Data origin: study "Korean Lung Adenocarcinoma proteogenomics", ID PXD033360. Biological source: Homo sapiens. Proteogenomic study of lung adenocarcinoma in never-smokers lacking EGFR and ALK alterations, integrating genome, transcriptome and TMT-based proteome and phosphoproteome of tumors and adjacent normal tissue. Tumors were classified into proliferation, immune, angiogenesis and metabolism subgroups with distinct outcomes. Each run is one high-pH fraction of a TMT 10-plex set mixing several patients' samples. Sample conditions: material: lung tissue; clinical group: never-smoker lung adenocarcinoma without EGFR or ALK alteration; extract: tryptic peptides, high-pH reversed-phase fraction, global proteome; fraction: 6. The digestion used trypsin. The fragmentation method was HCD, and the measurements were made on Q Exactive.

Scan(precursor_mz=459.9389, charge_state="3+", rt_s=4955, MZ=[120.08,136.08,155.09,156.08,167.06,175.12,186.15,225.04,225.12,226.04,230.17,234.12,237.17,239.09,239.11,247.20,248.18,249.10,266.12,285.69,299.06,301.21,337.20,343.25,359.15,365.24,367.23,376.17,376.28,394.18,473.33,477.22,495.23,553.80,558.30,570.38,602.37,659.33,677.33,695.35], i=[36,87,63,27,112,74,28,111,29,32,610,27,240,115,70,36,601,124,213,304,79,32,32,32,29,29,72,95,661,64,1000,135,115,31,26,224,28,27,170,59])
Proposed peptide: HQQTVTIPPK[+229.1629]
Conf.: 99%
Modifications: a TMT 6/10/11-plex tag on K10 | Elemental formula: C59[13C]4H105N16[15N]O17 | Calculated monoisotopic mass: 1376.7979 Da | Mass error: -2.2 ppm | Bonds covered: 7 of 9 | Precursor neutral mass: 1376.795 Da | Residues whose order the peaks leave open: H1-Q2, V5-T6
Fragment ions: {"y2": 473.33, "y1": 376.28, "cleaved tag": 230.17, "y3^2": 285.69, "y2^2": 237.17, "y3": 570.38, "b2": 266.12, "b6-H2O": 677.33, "b4-H2O": 477.22, "b2-NH3": 249.10, "b4": 495.23, "b3-H2O": 376.17, "b4-H2O^2": 239.11, "b3": 394.18, "b6": 695.35}